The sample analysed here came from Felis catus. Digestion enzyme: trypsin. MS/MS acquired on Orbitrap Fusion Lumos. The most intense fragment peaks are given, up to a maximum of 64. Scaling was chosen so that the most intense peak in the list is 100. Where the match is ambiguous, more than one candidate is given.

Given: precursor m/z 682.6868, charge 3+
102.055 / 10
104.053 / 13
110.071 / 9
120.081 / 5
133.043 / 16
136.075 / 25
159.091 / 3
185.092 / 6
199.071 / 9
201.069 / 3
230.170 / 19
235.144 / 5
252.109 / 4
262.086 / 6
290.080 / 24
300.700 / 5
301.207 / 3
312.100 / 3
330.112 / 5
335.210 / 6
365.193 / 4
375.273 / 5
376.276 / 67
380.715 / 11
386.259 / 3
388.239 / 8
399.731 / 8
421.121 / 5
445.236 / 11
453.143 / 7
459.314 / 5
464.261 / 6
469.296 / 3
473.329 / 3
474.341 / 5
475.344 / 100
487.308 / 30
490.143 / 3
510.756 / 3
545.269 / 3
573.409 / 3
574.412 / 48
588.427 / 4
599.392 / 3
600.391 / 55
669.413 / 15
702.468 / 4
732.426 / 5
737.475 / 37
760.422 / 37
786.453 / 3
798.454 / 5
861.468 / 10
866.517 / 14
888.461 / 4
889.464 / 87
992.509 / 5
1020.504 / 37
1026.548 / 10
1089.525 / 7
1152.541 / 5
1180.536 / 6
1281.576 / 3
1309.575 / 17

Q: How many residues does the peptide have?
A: The peptide is 13 residues long.

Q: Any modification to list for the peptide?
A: Yes, a TMT 6/10/11-plex tag on the N-terminus, carbamidomethylation on C5, carbamidomethylation on C8 and a TMT 6/10/11-plex tag on K13.

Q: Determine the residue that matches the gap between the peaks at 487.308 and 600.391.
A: Observed 113.083, residue mass 113.084, matched to leucine or isoleucine (L/I).

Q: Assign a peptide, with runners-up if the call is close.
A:
1. [+229.1629]-ASVLC[+57.0215]EMC[+57.0215]EYVVK[+229.1629] | 0.99

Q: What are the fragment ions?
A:
102.055,E immonium
104.053,M immonium
133.043,C(cam) immonium
136.075,Y immonium
230.170,cleaved tag
262.086,internal C[+57.0215]E-CO
290.080,internal C[+57.0215]E
301.207,b1
376.276,y1
388.239,b2
421.121,internal C[+57.0215]EM
453.143,internal C[+57.0215]EY
459.314,a3
469.296,b3-H2O
475.344,y2
487.308,b3
574.412,y3
600.391,b4
732.426,a5
737.475,y4
760.422,b5
861.468,a6
866.517,y5
889.464,b6
992.509,a7
1020.504,b7
1026.548,y6
1152.541,a8
1180.536,b8
1281.576,a9
1309.575,b9

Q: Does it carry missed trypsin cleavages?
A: The peptide contains none.

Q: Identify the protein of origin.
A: Prosaposin (PSAP, A0ABI7YHN0), residues 358 to 370.

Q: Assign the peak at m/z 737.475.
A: It is y4 at m/z 737.475: the last 4 residues (YVVK), charge 1+.

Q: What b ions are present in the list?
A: b1, b2, b3, b4, b5, b6, b7, b8 and b9.